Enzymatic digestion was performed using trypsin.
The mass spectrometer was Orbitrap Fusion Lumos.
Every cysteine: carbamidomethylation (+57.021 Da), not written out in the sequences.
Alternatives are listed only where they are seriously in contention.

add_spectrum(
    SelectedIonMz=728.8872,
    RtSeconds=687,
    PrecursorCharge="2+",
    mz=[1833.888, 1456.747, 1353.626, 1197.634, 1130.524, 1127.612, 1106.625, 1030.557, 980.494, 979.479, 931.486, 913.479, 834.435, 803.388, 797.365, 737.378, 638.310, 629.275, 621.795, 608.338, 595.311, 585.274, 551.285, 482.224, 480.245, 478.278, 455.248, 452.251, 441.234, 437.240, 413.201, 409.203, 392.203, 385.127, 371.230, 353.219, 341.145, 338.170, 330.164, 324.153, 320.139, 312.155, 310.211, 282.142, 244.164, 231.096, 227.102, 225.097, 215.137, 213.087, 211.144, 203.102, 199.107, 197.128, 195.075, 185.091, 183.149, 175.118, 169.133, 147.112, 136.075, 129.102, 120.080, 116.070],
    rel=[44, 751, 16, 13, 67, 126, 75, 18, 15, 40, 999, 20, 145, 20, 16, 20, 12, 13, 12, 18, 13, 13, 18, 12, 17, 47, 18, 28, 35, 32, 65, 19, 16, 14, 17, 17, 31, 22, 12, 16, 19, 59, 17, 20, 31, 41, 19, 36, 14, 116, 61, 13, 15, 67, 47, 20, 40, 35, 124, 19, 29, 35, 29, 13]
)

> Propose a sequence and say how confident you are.
ETVPVPPEGVASFK (prob. 0.99)

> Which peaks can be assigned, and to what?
{"931.49": "y9", "834.44": "y8", "1127.61": "y11", "169.13": "int. VP-CO", "213.09": "b2-H2O", "197.13": "int. VP", "312.16": "b3-H2O", "231.10": "b2", "129.10": "y1-H2O", "120.08": "immonium F", "452.25": "y4", "737.38": "y7", "913.48": "y9-H2O", "147.11": "y1", "227.10": "int. PE", "409.20": "b4-H2O", "551.29": "int. PPEGVA", "608.34": "y6", "1030.56": "y10", "480.25": "int. PPEGV", "324.15": "int. PPE", "199.11": "int. PE-CO", "203.10": "a2", "330.16": "b3"}

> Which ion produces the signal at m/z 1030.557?
The peak at m/z 1030.557 belongs to y10, i.e. the last 10 residues (VPPEGVASFK), charge 1+.

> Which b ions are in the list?
b2 and b3.

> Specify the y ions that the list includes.
y1, y4, y6, y7, y8, y9, y10 and y11.